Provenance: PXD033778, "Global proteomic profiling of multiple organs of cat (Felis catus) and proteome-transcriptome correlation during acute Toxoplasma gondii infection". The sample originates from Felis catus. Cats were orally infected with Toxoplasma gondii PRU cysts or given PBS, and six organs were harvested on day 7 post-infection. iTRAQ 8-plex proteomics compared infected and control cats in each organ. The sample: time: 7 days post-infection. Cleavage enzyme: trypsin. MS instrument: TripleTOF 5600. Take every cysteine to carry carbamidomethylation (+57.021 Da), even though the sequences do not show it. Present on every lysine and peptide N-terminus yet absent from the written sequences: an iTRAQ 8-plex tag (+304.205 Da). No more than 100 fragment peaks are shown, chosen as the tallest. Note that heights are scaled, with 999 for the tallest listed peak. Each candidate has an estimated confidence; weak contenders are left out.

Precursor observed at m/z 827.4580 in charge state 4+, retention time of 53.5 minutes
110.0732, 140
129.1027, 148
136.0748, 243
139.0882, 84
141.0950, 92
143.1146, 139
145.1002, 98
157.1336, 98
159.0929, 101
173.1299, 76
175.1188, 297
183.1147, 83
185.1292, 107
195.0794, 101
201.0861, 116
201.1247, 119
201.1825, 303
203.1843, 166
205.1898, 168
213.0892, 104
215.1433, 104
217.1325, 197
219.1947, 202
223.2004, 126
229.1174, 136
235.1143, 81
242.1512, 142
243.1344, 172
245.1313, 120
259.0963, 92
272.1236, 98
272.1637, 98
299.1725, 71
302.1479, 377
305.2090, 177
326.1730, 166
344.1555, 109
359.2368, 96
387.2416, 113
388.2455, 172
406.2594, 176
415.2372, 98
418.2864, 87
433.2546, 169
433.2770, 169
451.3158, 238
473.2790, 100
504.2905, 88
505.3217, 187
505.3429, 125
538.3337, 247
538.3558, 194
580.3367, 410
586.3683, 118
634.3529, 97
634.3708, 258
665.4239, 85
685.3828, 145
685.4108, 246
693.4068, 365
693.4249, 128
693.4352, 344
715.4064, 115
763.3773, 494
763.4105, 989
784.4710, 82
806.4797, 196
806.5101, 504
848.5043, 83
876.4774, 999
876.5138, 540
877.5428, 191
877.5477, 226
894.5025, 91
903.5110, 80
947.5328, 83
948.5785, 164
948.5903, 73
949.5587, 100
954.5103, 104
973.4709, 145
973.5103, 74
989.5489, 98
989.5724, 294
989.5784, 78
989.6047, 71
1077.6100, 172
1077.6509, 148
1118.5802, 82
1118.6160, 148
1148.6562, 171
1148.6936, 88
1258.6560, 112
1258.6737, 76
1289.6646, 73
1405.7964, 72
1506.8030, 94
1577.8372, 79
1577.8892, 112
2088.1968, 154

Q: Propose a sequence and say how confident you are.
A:
- TVEELLETGLIQVATKEEELNAIR	very likely

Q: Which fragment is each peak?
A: y1 (175.1188), int(QVA) (299.1725), y3 (359.2368), b1 (406.2594), y4 (473.2790), b2 (505.3217), y5 (586.3683), b3 (634.3708), y6 (715.4064), b4 (763.4105), a5 (848.5043), b5 (876.5138), y13-NH3(2+) (894.5025), y8 (973.5103), b6 (989.5784), b7 (1118.6160), b9-H2O (1258.6737), y9 (1405.7964), y11 (1577.8892), y16 (2088.1968)

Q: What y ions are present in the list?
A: y1, y3, y4, y5, y6, y8, y9, y11 and y16.

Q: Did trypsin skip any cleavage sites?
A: 1 found, after K16.

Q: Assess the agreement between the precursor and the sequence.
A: Calculated m/z 827.4709 implies an error of -15.5 ppm.

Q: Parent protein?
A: Ribosome receptor lysine/proline rich domain-containing protein (KTN1, A0ABI7YP03), residues 723 to 746.